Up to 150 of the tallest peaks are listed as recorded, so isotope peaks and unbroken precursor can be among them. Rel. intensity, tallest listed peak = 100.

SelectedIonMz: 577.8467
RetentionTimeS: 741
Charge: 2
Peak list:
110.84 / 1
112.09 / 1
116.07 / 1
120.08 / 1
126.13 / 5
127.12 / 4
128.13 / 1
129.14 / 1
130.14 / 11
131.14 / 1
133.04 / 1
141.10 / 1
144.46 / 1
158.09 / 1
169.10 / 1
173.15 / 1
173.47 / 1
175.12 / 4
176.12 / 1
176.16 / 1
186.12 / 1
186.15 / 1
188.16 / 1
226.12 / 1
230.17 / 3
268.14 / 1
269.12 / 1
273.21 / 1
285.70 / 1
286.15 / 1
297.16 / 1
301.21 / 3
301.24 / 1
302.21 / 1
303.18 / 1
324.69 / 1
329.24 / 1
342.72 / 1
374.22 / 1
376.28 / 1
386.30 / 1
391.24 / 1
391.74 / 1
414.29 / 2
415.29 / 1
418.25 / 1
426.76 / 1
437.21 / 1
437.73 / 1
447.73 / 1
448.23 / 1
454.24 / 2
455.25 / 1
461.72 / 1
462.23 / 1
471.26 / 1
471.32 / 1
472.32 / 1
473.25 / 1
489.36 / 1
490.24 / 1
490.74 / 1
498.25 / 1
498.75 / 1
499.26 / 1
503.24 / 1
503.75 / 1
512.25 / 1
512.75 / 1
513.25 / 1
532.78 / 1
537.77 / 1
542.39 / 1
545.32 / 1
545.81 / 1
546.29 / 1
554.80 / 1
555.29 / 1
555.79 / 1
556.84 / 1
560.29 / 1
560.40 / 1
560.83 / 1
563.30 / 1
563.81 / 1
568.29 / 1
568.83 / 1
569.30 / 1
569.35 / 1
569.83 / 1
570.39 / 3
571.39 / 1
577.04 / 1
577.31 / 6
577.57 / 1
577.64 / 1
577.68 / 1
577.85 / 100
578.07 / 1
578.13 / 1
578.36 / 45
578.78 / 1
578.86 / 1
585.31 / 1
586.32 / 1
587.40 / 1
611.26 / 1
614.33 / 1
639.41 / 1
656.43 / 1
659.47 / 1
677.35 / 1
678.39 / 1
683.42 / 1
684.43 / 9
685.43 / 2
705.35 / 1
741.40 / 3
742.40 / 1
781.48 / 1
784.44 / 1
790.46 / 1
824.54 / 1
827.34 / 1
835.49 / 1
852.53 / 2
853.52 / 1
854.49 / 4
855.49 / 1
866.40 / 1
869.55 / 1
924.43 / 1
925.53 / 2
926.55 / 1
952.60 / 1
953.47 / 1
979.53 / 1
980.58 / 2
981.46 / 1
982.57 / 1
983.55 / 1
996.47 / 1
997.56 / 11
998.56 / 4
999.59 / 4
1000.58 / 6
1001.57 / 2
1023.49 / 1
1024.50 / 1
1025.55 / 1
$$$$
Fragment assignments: 175.12 [y1 +R] | 303.18 [y2 +Q] | 374.22 [y3 +A] | 471.26 [y4 +P] | 585.31 [y5 +N] | 741.40 [y7 +GV] | 854.49 [y8 +L] | 301.21 [b1 +(+229.16)-A] | 414.29 [b2 +L] | 471.32 [b3 +G] | 570.39 [b4 +V] | 684.43 [b5 +N] | 781.48 [b6 +P] | 980.58 [b8 +AQ] | 158.09 [y1-NH3] | 286.15 [y2-NH3] | 454.24 [y4-NH3] | 568.29 [y5-NH3] | 835.49 [b7-NH3] | 273.21 [a1] | 386.30 [a2] | 542.39 [a4] | 656.43 [a5] | 577.85 [parent 2+] | 141.10 [internal PA-CO] | 169.10 [internal PA] | 297.16 [internal PAQ] | 112.09 [imm. R-NH3] | 230.17 [tag ion] | 126.13 [reporter ion] | 127.12 [reporter ion] | 128.13 [reporter ion] | 129.14 [reporter ion] | 130.14 [reporter ion] | 131.14 [reporter ion] | 176.12 [y1 M+1] | 302.21 [b1 M+1] | 415.29 [b2 M+1] | 455.25 [y4-NH3 M+1] | 472.32 [b3 M+1] | 571.39 [b4 M+1] | 586.32 [y5 M+1] | 685.43 [b5 M+1] | 742.40 [y7 M+1] | 855.49 [y8 M+1]
Match: (+229.16)-ALGVNPAQR
Assignment confidence: very high, 99%
Competing matches: none found
Molecular formula: C47[13C]4H88N15[15N]O14 | Monoisotopic mass: 1153.6770 Da | Precursor mass error: +1.6 ppm | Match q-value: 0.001 | Protein's organism: Chlamydomonas reinhardtii | Neutral mass: 1153.679 Da

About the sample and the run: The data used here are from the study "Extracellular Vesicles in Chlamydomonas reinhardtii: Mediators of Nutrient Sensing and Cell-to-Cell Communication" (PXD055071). The specimen is from Chlamydomonas reinhardtii. Sample conditions: material: extracellular vesicles from culture medium. The digestion used trypsin. Mass spectrometer Orbitrap Fusion, fragmentation HCD.